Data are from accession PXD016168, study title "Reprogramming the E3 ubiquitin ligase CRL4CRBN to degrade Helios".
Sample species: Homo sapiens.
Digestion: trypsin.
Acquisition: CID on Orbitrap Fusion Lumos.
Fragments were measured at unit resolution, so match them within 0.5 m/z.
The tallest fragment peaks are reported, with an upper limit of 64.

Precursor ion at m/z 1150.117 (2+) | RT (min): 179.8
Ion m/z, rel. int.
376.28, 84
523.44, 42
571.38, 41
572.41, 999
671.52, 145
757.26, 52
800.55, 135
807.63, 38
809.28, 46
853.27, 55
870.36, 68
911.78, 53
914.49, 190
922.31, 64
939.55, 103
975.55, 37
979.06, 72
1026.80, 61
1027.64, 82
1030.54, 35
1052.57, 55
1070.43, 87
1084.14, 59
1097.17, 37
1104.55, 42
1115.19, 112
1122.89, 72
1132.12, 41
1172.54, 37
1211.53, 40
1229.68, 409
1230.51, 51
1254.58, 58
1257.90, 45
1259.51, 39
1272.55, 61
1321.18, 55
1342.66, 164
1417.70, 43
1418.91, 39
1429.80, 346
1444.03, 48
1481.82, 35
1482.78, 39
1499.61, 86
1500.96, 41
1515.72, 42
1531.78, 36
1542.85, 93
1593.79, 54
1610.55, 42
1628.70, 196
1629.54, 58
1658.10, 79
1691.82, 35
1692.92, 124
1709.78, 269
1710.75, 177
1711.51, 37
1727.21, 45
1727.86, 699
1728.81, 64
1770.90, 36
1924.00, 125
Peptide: LDGNELDLSLSDLNEVPVK[+229.1629], high, 99%
Modifications: a TMT 6/10/11-plex tag on K19 | Molecular formula: C97[13C]4H168N23[15N]O36 | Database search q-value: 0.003 | Organism: Homo sapiens | Neutral mass: 2298.219 Da
What each peak is: {"y1": 376.28, "y3": 572.41, "y4": 671.52, "b7": 757.26, "y5": 800.55, "b8-NH3": 853.27, "b8": 870.36, "y6": 914.49, "b9-H2O": 939.55, "y7": 1027.64, "b10-H2O": 1052.57, "b10": 1070.43, "y9-H2O": 1211.53, "y9": 1229.68, "y9 iso1": 1230.51, "b12-H2O": 1254.58, "b12": 1272.55, "y10": 1342.66, "y11": 1429.80, "b14-H2O": 1481.82, "b14-NH3": 1482.78, "b14": 1499.61, "y12": 1542.85, "b15": 1628.70, "b15 iso1": 1629.54, "y13": 1658.10, "b16-H2O": 1709.78, "b16": 1727.86, "b16 iso1": 1728.81, "y14": 1770.90, "b18": 1924.00}